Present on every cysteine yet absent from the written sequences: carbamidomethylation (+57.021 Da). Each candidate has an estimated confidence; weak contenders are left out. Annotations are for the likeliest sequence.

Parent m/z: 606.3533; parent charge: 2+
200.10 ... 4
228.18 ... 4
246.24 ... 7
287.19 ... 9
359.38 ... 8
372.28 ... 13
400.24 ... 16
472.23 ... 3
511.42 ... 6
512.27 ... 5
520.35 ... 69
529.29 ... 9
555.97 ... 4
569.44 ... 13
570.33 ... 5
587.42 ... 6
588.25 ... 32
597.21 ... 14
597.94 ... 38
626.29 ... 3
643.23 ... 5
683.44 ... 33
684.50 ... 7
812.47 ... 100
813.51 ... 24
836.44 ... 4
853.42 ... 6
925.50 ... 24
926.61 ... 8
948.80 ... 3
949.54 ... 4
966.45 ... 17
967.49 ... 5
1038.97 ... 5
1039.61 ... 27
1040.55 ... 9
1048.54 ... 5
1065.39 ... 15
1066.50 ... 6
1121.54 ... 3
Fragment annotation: 812.47 = y_7; 520.35 = y_9(2+); 683.44 = y_6; 1039.61 = y_9; 813.51 = y_7 iso1; 925.50 = y_8; 966.45 = b_9; 400.24 = b_4; 597.21 = prec-H2O(2+); 372.28 = a_4; 569.44 = y_5; 1040.55 = y_9 iso1; 287.19 = b_3; 529.29 = b_5; 359.38 = y_3; 926.61 = y_8 iso1; 684.50 = y_6 iso1; 246.24 = y_2; 853.42 = b_8; 570.33 = y_5 iso1; 967.49 = b_9 iso1; 643.23 = b_6; 1048.54 = b_10-NH3; 228.18 = y_2-H2O; 949.54 = b_9-NH3; 836.44 = b_8-NH3; 555.97 = y_10(2+); 626.29 = b_6-NH3; 472.23 = y_4
Proposed sequence: TANIENPIIVK - near certain, 99%
Modifications: none
Elemental formula: C54H94N14O17
Mass error: -0.1 ppm
Matched intensity: 78%
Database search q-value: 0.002
Protein's organism: Borreliella burgdorferi

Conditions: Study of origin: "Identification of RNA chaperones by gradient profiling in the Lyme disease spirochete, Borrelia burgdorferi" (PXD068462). Species: Borreliella burgdorferi. Sample conditions: run type: fraction series; strain: B31-5A4; material: cell lysate; medium: BSK-II medium; extract: glycerol gradient 10-40% fraction; fraction: fraction 4. Protease for the digest: trypsin. MS/MS on LTQ Orbitrap Velos, fragmentation by CID. Fragments were measured at unit resolution, so match them within 0.5 m/z.